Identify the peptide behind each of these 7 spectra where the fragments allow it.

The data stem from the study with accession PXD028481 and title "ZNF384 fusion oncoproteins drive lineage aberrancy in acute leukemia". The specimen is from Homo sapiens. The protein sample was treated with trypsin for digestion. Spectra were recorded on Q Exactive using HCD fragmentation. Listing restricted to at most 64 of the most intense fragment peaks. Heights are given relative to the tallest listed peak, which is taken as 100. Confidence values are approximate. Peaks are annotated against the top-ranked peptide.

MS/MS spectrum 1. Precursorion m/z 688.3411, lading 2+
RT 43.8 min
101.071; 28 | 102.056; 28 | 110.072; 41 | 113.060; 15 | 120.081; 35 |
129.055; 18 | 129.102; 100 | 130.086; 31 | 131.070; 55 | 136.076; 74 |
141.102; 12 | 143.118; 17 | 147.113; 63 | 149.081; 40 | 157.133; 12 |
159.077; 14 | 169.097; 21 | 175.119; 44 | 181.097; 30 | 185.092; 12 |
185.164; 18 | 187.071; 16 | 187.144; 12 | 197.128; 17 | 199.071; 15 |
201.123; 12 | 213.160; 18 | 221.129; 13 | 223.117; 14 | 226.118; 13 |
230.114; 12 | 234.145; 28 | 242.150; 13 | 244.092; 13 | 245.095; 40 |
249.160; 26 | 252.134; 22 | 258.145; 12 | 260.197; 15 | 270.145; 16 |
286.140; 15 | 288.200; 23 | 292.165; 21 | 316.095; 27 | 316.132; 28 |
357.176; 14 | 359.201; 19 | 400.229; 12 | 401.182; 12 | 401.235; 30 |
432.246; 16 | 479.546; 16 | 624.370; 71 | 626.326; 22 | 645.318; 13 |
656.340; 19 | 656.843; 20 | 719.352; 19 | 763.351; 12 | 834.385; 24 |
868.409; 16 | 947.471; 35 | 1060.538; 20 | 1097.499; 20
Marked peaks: 147.11: y1, 234.15: y2, 719.35: y7, 834.39: y8, 947.47: y9, 245.10: b2, 316.13: b3, 129.10: y1-H2O, 130.09: y1-NH3, 181.10: b2-CH4SO, 252.13: b3-CH4SO, 656.34: p-CH4SO²⁺, 102.06: imm E, 656.84: p-CH4SO²⁺ iso1
Interpretation: M(+15.99)PAILDGEEAVSK (99%)
Monoisotopic mass: 1374.6701 Da
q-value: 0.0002

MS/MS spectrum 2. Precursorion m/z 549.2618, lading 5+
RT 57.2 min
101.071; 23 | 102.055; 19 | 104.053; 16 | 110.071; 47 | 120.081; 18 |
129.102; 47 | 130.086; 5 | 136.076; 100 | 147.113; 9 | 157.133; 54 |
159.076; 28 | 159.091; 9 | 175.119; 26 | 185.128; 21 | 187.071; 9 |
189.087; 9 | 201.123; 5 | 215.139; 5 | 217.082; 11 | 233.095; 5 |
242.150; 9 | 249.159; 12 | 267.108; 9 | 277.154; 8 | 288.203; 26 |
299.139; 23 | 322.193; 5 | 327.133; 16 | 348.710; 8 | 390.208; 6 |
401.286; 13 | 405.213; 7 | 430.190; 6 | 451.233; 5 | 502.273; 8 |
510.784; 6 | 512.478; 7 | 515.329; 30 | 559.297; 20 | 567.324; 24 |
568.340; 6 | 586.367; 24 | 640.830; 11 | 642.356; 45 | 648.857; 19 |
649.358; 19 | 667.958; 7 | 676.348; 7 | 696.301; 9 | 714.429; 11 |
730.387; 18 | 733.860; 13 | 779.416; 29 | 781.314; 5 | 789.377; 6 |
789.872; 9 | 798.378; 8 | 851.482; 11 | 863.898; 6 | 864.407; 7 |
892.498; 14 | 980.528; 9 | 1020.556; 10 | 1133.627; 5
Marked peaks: 175.12: y1, 288.20: y2, 401.29: y3, 515.33: y4, 586.37: y5, 714.43: y6, 851.48: y7, 980.53: y8, 559.30: y9²⁺, 640.83: y10²⁺, 676.35: y11²⁺, 451.23: y11³⁺, 733.86: y12²⁺, 798.38: y13²⁺, 863.90: y14²⁺, 187.07: b2, 430.19: b4, 696.30: b12²⁺, 789.38: y13-H2O²⁺, 789.87: y13-NH3²⁺, 159.08: a2, 189.09: int ES-CO, 217.08: int ES, 267.11: int HE, 101.07: imm Q, 102.06: imm E, 104.05: imm M, 110.07: imm H, 136.08: imm Y, 864.41: y14²⁺ iso1
Interpretation: DAKDKLESEMEDAYHEHQANLLR (99%)
Monoisotopic mass: 2741.2715 Da
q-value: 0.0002

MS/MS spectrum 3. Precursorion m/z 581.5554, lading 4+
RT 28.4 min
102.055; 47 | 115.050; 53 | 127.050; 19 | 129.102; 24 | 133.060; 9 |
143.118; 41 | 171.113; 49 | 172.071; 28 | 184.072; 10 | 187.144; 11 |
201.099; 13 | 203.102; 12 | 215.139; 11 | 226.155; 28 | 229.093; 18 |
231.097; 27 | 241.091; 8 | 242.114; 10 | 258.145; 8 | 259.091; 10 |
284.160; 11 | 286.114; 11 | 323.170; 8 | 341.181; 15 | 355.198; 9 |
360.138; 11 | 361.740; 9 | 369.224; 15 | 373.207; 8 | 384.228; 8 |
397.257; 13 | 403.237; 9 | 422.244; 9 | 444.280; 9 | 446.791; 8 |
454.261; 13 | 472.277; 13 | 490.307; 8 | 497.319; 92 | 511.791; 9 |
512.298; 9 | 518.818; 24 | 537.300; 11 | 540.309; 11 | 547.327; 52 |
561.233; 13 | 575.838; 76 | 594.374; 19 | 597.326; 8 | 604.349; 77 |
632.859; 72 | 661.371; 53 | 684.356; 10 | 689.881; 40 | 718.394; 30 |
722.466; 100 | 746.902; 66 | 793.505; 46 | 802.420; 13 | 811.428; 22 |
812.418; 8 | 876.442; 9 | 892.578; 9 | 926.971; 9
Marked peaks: no assignments
Interpretation: unidentified

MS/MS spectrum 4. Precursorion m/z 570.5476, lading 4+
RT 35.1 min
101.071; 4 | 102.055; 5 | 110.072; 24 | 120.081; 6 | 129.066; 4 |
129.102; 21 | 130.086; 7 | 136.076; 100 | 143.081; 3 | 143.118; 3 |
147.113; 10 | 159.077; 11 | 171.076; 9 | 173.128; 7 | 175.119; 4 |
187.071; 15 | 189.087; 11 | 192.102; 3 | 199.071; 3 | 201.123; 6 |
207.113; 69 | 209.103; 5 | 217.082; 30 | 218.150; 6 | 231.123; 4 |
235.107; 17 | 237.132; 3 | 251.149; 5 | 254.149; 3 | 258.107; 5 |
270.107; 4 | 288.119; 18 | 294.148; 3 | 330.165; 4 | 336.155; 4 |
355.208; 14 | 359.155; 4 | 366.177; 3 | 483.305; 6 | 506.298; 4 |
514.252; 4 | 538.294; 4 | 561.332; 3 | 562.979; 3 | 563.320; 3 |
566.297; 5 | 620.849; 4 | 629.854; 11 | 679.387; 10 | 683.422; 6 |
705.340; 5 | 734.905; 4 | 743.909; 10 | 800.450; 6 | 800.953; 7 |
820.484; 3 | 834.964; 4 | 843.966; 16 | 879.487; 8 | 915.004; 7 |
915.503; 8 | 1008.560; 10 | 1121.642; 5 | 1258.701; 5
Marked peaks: 147.11: y1, 218.15: y2, 355.21: y3, 483.31: y4, 683.42: y6, 820.48: y7, 1008.56: y9, 1121.64: y10, 1258.70: y11, 629.85: y11²⁺, 679.39: y12²⁺, 743.91: y13²⁺, 800.45: y14²⁺, 843.97: y15²⁺, 562.98: y15³⁺, 879.49: y16²⁺, 915.00: y17²⁺, 235.11: b2, 336.16: b3, 129.10: y1-H2O, 130.09: y1-NH3, 201.12: y2-NH3, 620.85: y11-H2O²⁺, 734.91: y13-H2O²⁺, 834.96: y15-H2O²⁺, 207.11: a2, 566.30: p-NH3⁴⁺, 143.08: int AA, 159.08: int AS, 171.08: int ST-H2O, 187.07: int DA, 189.09: int ST, 199.07: int TD-H2O, 209.10: int HA, 217.08: int TD, 237.13: int VH, 251.15: int HL, 258.11: int DAA, 270.11: int TDA-H2O, 288.12: int TDA, 330.17: int SLE, 359.16: int TDAA, 366.18: int EVH, 102.06: imm E, 110.07: imm H, 136.08: imm Y, 800.95: y14²⁺ iso1, 915.50: y17²⁺ iso1
Interpretation: AYTDAASLEVHLSTHTVKHAK (99%)
Monoisotopic mass: 2278.1706 Da
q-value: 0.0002

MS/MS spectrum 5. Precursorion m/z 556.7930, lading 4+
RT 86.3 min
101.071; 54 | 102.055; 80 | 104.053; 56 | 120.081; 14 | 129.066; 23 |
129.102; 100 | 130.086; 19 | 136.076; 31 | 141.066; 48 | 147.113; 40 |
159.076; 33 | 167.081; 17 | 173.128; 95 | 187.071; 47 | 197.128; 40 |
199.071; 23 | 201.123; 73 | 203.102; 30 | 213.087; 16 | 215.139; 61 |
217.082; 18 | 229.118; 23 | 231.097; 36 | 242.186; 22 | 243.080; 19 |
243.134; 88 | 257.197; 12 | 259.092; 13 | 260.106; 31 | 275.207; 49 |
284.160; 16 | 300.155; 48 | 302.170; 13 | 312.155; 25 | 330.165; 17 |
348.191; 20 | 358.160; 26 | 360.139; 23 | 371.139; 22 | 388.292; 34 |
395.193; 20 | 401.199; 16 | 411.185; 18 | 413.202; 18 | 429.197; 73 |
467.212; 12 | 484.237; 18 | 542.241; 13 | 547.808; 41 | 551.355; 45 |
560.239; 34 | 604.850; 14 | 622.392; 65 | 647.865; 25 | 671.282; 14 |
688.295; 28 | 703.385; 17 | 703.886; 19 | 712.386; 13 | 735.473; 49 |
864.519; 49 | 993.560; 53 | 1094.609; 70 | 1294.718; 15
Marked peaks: 147.11: y1, 275.21: y2, 388.29: y3, 551.36: y4, 622.39: y5, 735.47: y6, 864.52: y7, 993.56: y8, 1094.61: y9, 547.81: y9²⁺, 1294.72: y11, 647.87: y11²⁺, 712.39: y12²⁺, 187.07: b2, 300.16: b3, 429.20: b4, 560.24: b5, 688.30: b6, 129.10: y1-H2O, 130.09: y1-NH3, 257.20: y2-H2O, 703.39: y12-H2O²⁺, 411.19: b4-H2O, 159.08: a2, 401.20: a4, 173.13: int SL-CO, 197.13: int LT-H2O, 199.07: int ES-H2O, 201.12: int SL, 203.10: int TE-CO, 213.09: int TE-H2O, 215.14: int LT, 217.08: int ES, 229.12: int DL, 231.10: int TE, 242.19: int LK, 243.13: int LE, 259.09: int EE, 260.11: int MQ, 284.16: int SLT-H2O, 302.17: int SLT, 312.16: int IES-H2O, 330.17: int IES, 348.19: int LAY, 358.16: int DLE, 360.14: int TEE, 101.07: imm Q, 102.06: imm E, 104.05: imm M, 136.08: imm Y, 703.89: y12-H2O²⁺ iso1
Interpretation: ADLEMQIESLTEELAYLKK (99%)
Monoisotopic mass: 2223.1345 Da
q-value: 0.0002

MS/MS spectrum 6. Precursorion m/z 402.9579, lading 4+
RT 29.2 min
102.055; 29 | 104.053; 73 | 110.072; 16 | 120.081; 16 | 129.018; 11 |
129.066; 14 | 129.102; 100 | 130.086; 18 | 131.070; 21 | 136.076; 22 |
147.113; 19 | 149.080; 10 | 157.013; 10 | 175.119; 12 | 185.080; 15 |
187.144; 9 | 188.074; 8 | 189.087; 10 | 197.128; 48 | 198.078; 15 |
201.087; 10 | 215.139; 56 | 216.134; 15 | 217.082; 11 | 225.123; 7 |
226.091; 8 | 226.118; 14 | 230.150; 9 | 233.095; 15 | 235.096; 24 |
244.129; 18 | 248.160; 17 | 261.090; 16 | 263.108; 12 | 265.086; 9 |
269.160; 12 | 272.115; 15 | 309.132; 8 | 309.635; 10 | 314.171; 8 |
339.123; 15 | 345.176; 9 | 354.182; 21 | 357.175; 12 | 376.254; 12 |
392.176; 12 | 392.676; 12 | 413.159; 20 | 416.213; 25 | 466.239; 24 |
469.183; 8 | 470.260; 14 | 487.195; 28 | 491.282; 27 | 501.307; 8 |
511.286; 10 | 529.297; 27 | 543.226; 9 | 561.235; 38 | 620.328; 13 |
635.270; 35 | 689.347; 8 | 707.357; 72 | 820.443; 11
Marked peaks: 147.11: y1, 248.16: y2, 376.25: y3, 491.28: y4, 620.33: y5, 707.36: y6, 354.18: y6²⁺, 820.44: y7, 216.13: b2, 416.21: b4, 529.30: b5, 129.10: y1-H2O, 130.09: y1-NH3, 230.15: y2-H2O, 689.35: y6-H2O, 345.18: y6-H2O²⁺, 466.24: y8-H2O²⁺, 269.16: b3-H2O, 511.29: b5-H2O, 314.17: int AEL, 102.06: imm E, 104.05: imm M
Interpretation: SKAELMEISEDKTK (99%)
Monoisotopic mass: 1607.8076 Da
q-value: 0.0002

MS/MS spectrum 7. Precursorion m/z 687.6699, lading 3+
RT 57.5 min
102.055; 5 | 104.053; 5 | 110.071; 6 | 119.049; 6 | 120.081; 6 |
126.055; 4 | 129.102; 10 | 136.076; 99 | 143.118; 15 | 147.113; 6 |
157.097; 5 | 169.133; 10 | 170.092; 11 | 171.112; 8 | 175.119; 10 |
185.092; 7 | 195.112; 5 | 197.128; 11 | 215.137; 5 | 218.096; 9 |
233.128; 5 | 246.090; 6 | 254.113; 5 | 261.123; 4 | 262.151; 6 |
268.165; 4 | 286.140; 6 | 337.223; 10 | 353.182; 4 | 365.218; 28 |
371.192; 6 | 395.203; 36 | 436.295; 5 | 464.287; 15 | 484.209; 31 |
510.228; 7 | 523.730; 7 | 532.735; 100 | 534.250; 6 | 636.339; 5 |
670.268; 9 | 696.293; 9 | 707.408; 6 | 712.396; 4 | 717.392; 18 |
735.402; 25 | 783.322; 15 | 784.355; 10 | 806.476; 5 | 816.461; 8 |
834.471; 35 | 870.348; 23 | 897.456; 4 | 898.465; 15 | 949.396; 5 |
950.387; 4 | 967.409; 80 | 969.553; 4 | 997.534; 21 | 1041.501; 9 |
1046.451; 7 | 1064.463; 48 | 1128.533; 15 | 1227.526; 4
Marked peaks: 175.12: y1, 395.20: y3, 510.23: y4, 696.29: y6, 783.32: y7, 967.41: y9, 484.21: y9²⁺, 1064.46: y10, 532.74: y10²⁺, 1227.53: y11, 197.13: b2, 464.29: b5, 735.40: b8, 834.47: b9, 997.53: b10, 949.40: y9-H2O, 950.39: y9-NH3, 1046.45: y10-H2O, 523.73: y10-H2O²⁺, 717.39: b8-H2O, 816.46: b9-H2O, 169.13: a2, 707.41: a8, 806.48: a9, 143.12: int GL-CO, 157.10: int PS-CO, 171.11: int GL, 185.09: int PS, 195.11: int PP, 233.13: int YP-CO, 261.12: int YP, 268.17: int PGL, 365.22: int PPGL, 371.19: int PSSV, 102.06: imm E, 136.08: imm Y
Interpretation: VPPGLPSSVYPPSSGEDYGR (99%)
Monoisotopic mass: 2059.9851 Da
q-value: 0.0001